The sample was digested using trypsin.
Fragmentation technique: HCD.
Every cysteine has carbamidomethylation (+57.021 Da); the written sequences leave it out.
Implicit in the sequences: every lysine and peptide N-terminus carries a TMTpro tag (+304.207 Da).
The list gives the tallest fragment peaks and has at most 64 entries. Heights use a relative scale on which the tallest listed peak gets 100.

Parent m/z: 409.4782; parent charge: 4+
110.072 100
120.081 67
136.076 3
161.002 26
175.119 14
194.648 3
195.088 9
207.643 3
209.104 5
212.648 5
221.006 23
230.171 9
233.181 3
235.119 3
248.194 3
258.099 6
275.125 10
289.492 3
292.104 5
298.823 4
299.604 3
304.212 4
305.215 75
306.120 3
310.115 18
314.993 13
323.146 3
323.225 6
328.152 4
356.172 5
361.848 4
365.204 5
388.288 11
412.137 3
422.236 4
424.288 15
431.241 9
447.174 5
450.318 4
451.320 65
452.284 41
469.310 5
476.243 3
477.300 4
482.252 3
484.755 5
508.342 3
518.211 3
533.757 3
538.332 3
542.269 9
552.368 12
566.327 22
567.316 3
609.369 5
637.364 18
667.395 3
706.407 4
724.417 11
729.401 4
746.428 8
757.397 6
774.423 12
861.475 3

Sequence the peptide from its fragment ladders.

The precursor ion at m/z 409.4782 carries charge 4+, so its neutral mass is 1633.884 Da.

y series, reading in from the C-terminus, initial value water plus a proton (19.018):
y1 451.320: +432.302 = K(+304.21)
y2 552.368: +101.048 = T
y3 667.395: +115.027 = D
y4 724.417: +57.022 = G
y5 861.475: +137.058 = H
MH+ - last y ion: 773.42 = residues not identified by this step

b ions: N-terminus first, starting mass one proton (1.007):
b1 452.284: +451.277 = F with the terminal +304.21
b2 566.327: +114.043 = N
b3 637.364: +71.037 = A
b4 774.423: +137.059 = H

The spectrum is assigned to FNAHHGDTK, calculated mass 1633.882 Da.

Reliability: 99%
Fragment matches:
Imm-H	110.072
cleaved tag	305.215
Imm-F	120.081
y1	451.320
b1	452.284
b2	566.327
HGD internal	310.115
b3	637.364
a1	424.288
b4	774.423
y2	552.368
y4	724.417
HH internal	275.125
b7²⁺	542.269
HG internal	195.088
y5²⁺	431.241
a4	746.428
b4-NH3	757.397
AH internal	209.104
a3	609.369
b6²⁺	484.755
HHGD internal	447.174
b7³⁺	361.848
y5-H2O²⁺	422.236
y4-H2O	706.407
NAH internal	323.146
a2	538.332
b7-NH3²⁺	533.757
b6-NH3²⁺	476.243
y5	861.475
y3	667.395